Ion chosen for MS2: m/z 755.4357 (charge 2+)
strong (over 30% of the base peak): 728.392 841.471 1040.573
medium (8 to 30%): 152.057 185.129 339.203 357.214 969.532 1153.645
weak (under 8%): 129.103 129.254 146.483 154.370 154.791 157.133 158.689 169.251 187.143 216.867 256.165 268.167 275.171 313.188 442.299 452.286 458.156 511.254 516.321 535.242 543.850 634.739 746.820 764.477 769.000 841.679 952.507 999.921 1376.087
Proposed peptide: LAATIAQLPDQIGAK (99%)
Modifications: none | Calculated mass: 1508.8562 Da | Precursor mass error: +0.4 ppm | Cleavages seen: 9 of 14 | Protein: Ribose import binding protein RbsB (rbsB, P02925) | Order taken from the database: L1-A2, P9-D10, Q11-I12, G13-K15
What each peak is: y1-H2O+ = 129.103, a2+ = 157.133, b2+ = 185.129, b3+ = 256.165, y3+ = 275.171, IAQ internal = 313.188, b4-H2O+ = 339.203, b4+ = 357.214, b5-H2O+ = 452.286, PDQIG internal = 511.254, y5+ = 516.321, y7+ = 728.392, b8-H2O+ = 764.477, y8+ = 841.471, y9-NH3+ = 952.507, y9+ = 969.532, y10+ = 1040.573, y11+ = 1153.645

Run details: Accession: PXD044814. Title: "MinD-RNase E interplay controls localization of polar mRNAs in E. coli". Derived from Escherichia coli. Recorded for this sample: strain: chi1488 (minicell-producing); material: minicells (cell poles); extract: anti-GFP pull-down of MS2-GFP-bound RNA, on-bead tryptic digest. Peptides were generated by digestion with trypsin. Instrument | Q Exactive Plus. The software merged each recognised isotope cluster into one peak at charge 1.